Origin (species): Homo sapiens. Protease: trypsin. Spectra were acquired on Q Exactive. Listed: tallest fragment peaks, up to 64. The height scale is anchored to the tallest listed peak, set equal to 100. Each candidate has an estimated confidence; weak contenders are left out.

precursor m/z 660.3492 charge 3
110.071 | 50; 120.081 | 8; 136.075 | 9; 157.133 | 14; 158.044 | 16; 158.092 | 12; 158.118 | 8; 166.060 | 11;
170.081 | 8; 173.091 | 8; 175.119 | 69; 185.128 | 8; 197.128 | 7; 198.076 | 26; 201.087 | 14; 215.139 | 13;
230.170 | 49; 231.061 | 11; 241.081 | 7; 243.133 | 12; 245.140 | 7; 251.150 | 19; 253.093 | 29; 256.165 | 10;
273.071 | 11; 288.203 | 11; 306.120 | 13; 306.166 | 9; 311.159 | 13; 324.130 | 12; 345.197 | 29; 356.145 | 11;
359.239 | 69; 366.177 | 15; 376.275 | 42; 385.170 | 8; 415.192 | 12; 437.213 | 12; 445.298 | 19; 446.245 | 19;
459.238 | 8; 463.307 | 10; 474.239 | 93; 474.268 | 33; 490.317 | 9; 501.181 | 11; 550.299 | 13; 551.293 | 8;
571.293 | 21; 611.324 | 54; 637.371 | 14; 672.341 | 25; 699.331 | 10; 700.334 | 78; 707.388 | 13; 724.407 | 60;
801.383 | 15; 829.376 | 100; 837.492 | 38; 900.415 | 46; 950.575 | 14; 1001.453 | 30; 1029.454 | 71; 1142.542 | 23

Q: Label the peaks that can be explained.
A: 175.119 is y_1 +R, 288.203 is y_2 +L, 359.239 is y_3 +A, 474.268 is y_4 +D, 611.324 is y_5 +H, 306.166 is y_5++, 724.407 is y_6 +L, 837.492 is y_7 +I, 950.575 is y_8 +L, 345.197 is b_1 +(tmt)-D, 474.239 is b_2 +E, 571.293 is b_3 +P, 700.334 is b_4 +E, 829.376 is b_5 +E, 900.415 is b_6 +A, 1029.454 is b_7 +E, 1142.542 is b_8 +L, 158.092 is y_1-NH3, 707.388 is y_6-NH3, 446.245 is a_2, 672.341 is a_4, 801.383 is a_5, 157.133 is internal AL-CO, 173.091 is internal EA-CO, 185.128 is internal AL, 201.087 is internal EA, 215.139 is internal EL-CO, 243.133 is internal EL, 251.150 is internal LH, 253.093 is internal HD, 324.130 is internal HDA, 356.145 is internal EPE, 366.177 is internal LHD, 437.213 is internal LHDA, 110.071 is Imm-H, 230.170 is intact tag

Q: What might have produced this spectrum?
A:
1) (tmt)-DEPEEAELILHDALR (prob. 99%)